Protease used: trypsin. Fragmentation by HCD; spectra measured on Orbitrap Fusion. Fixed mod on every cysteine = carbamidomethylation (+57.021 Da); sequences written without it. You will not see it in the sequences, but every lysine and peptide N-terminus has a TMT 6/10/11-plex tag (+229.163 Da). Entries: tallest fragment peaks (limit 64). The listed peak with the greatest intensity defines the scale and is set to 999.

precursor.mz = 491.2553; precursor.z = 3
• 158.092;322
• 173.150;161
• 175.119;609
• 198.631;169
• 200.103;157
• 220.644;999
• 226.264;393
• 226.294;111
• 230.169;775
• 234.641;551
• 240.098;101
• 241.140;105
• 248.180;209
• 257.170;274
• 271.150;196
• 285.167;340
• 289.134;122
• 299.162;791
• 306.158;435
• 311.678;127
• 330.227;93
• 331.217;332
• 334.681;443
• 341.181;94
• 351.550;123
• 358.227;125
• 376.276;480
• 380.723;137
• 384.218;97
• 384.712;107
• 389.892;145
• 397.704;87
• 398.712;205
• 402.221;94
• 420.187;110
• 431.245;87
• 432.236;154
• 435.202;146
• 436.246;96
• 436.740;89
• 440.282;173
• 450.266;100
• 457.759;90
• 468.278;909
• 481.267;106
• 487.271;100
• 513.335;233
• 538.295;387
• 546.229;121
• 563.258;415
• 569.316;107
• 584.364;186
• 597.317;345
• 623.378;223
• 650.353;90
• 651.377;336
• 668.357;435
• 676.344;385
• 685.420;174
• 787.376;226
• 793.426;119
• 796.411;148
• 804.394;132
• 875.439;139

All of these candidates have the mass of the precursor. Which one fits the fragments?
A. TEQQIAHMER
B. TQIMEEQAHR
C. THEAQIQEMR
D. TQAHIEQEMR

Candidate C: THEAQIQEMR. Ion types: b and y; matched: 3 for A, 2 for B, 16 for C and 5 for D.

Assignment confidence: secure
Interpreted peaks:
y(1)	175.119
y(2)	306.158
y(3)	435.202
y(4)	563.258
y(5)	676.344
y(6)	804.394
y(7)	875.439
b(1)	331.217
b(2)	468.278
b(2) 2+	234.641
b(3)	597.317
b(3) 2+	299.162
b(4)	668.357
b(4) 2+	334.681
b(5)	796.411
b(5) 2+	398.712
y(1)-NH3	158.092
y(2)-NH3	289.134
y(4)-NH3	546.229
y(6)-NH3	787.376
b(2)-H2O	450.266
b(4)-H2O	650.353
a(2)	440.282
a(3)	569.316
internal AQ	200.103
cleaved tag	230.169